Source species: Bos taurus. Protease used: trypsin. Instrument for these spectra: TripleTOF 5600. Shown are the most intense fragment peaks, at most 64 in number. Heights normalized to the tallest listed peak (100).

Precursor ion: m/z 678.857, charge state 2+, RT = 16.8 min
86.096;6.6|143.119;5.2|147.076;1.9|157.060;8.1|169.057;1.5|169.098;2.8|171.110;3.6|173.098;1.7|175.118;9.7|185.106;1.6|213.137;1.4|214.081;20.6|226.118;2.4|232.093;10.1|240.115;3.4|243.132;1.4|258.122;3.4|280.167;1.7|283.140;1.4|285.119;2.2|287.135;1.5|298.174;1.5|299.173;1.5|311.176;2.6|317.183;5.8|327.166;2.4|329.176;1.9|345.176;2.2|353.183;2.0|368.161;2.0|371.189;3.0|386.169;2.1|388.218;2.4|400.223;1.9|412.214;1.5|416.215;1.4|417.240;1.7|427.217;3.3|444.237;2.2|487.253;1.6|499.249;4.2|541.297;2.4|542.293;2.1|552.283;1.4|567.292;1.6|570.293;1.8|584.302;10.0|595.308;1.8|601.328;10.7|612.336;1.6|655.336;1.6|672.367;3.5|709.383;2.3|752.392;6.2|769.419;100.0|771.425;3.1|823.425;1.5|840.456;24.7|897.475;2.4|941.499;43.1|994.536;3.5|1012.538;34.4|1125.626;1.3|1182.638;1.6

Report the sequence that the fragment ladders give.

Neutral mass 1355.699 Da (precursor m/z 678.857, 2+).

y fragments, read from the C-terminus, starting with one water and one proton (19.018):
y1 175.118: +156.100 = R
y3 417.240: +242.122 = perhaps E + L/I, or K + N (order unknown)
y5 601.328: +184.088 = perhaps P + S (order unknown)
y6 672.367: +71.039 = A
y7 769.419: +97.052 = P
y8 840.456: +71.037 = A
y9 941.499: +101.043 = T
y10 1012.538: +71.039 = A
y11 1125.626: +113.088 = L/I
y12 1182.638: +57.012 = G
Last y ion to whole peptide (MH+): 174.07 = tentatively S + S

b fragments, read from the N-terminus, starting with one proton (1.007):
b(n) 232.093: +231.086 = perhaps A + C(+57.02) (order unknown)
b(n) 345.176: +113.083 = L/I
b(n) 416.215: +71.039 = A

Partial sequence: [174.07 Da]GLATAPA[184.088 Da][242.122 Da]R. L is written for L/I.

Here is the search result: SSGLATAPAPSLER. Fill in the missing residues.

Gap 174.07 -> SS (174.064)
Gap 184.088 -> PS (184.085)
Gap 242.122 -> LE (242.127)
Peptide mass: 1355.704 Da (calculated).

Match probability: 0.99
Interpreted peaks:
86.096  imm L/I
147.076  a2
157.060  b2-H2O
169.098  AP internal
175.118  y1
214.081  b3-H2O
232.093  b3
243.132  LE internal
280.167  PSL-H2O internal
287.135  y2-NH3
298.174  PSL internal
317.183  a4
327.166  b4-H2O
345.176  b4
353.183  PAPS internal
388.218  a5
400.223  y3-NH3
412.214  y8-NH3++
416.215  b5
417.240  y3
427.217  PSLE internal
487.253  y4-NH3
499.249  b6-H2O
570.293  b7-H2O
584.302  y5-NH3
595.308  PAPSLE internal
601.328  y5
655.336  y6-NH3
672.367  y6
752.392  y7-NH3
769.419  y7
823.425  y8-NH3
840.456  y8
941.499  y9
994.536  y10-H2O
1012.538  y10
1125.626  y11
1182.638  y12